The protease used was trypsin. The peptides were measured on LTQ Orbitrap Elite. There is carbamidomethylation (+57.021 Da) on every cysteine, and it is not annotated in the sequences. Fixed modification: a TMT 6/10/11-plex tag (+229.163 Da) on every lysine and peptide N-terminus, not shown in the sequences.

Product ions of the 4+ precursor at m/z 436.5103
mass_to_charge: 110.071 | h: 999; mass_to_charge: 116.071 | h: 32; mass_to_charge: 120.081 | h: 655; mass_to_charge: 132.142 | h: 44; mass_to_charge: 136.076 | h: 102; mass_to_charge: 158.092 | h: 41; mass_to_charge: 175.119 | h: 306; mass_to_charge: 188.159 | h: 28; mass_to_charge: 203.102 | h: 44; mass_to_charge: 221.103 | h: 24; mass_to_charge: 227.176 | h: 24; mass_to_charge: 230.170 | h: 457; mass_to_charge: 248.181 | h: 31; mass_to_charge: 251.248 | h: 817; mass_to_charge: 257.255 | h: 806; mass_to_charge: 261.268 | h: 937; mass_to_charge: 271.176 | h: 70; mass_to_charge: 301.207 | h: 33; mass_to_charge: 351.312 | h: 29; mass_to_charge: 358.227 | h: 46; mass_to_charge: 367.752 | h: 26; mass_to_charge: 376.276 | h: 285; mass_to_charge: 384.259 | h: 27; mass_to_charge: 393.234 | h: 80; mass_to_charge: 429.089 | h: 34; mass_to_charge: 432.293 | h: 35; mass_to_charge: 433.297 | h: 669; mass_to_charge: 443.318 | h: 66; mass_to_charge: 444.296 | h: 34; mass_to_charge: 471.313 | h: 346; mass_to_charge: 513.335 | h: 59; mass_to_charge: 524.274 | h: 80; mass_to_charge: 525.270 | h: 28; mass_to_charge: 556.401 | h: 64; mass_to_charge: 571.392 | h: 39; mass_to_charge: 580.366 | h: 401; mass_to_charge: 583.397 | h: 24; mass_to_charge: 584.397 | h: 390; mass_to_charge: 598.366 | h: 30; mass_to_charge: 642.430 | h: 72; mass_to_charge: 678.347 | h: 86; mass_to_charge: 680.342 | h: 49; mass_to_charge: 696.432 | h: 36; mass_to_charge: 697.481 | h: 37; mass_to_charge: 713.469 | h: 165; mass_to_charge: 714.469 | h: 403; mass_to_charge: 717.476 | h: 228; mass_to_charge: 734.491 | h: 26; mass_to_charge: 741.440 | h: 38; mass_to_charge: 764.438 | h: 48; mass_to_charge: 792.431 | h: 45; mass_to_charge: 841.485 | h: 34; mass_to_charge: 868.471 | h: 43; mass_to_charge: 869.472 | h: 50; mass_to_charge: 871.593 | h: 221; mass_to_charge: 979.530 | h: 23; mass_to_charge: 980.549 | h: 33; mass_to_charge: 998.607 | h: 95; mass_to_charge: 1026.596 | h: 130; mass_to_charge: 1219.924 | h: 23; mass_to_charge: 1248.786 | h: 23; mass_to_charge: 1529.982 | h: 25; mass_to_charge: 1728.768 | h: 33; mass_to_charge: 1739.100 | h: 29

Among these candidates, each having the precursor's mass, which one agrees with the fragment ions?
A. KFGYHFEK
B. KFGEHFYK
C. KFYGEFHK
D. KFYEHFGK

Best fit: D
Matched b and y ion counts: 3 for A, 3 for B, 4 for C and 6 for D.

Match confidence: 99%
Peak assignments:
imm H	110.071
imm F	120.081
imm Y	136.076
intact tag	230.170
b2++	367.752
y1	376.276
y2	433.297
y3	580.366
b2-NH3	717.476
b2	734.491
a4	998.607
b4	1026.596